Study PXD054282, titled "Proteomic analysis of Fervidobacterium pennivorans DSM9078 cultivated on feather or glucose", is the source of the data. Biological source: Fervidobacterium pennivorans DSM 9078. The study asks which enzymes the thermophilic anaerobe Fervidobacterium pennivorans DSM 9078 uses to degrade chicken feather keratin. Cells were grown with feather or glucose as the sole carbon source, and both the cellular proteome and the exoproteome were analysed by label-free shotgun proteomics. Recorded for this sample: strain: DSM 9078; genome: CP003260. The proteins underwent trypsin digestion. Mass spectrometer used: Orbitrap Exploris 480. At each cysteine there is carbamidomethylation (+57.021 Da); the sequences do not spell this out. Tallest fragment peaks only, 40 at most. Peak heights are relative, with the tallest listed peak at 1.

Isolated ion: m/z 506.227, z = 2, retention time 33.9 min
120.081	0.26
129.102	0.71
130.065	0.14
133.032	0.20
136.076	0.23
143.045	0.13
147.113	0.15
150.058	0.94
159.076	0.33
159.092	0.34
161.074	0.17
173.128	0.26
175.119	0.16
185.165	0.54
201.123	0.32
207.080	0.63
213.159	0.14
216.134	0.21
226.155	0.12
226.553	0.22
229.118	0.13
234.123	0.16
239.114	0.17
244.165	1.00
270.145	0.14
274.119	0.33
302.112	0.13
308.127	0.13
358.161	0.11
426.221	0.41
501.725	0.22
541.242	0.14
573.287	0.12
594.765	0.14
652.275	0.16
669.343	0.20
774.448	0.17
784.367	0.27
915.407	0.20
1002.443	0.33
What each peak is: 150.06 [y1]; 207.08 [y2]; 216.13 [b2]; 308.13 [y3]; 573.29 [b5]
Call: SKVEEMTGM (confidence 99%)
Modified residues: none; Chemical formula: C40H70N10O16S2; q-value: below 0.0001; Protein match: Asp23/Gls24 family envelope stress response protein (Ferpe_0903, H9UBX1); Protein positions: 82-90; Protein's organism: Fervidobacterium pennivorans; Measured neutral mass: 1010.439 Da; Cleavage: one end was not made by the enzyme; Order taken from the database: S1-K2, V3-E5